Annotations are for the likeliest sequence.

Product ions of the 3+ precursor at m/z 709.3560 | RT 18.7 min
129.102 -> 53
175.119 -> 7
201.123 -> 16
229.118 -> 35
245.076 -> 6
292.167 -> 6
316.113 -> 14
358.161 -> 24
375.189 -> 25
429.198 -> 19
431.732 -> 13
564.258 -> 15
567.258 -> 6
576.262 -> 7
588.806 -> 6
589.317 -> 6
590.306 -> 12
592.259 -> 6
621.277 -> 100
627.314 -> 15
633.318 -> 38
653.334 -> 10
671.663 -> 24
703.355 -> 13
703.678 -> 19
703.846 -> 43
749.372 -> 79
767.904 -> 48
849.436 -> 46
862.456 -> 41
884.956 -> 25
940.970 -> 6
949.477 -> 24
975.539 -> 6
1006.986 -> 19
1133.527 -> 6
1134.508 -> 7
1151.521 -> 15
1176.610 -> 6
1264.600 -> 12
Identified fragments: 175.119: y1+, 201.123: a2+, 229.118: b2+, 245.076: int DE, 292.167: int YK, 316.113: int DEA, 358.161: b3+, 375.189: y6++, 429.198: b4+, 431.732: y7++, 564.258: y4+, 567.258: b10-H2O++, 576.262: b10++, 588.806: y10++, 590.306: y15+++, 592.259: b5+, 621.277: y5+, 633.318: y16+++, 653.334: y11++, 671.663: y17+++, 703.355: precursor-H2O+++, 703.678: precursor-NH3+++, 749.372: y6+, 767.904: y13++, 849.436: y14++, 862.456: y7+, 884.956: y15++, 940.970: y16-NH3++, 949.477: y16++, 975.539: y8+, 1006.986: y17++, 1151.521: b10+, 1176.610: y10+, 1264.600: b11+
Ranking:
* LDEAYKTENSLIKGC(pam)QSR: 70%

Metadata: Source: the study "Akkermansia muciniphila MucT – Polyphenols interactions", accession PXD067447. The sample originates from Akkermansia muciniphila ATCC BAA-835. The protease here was trypsin. MS/MS on Orbitrap Exploris 480, fragmentation by HCD.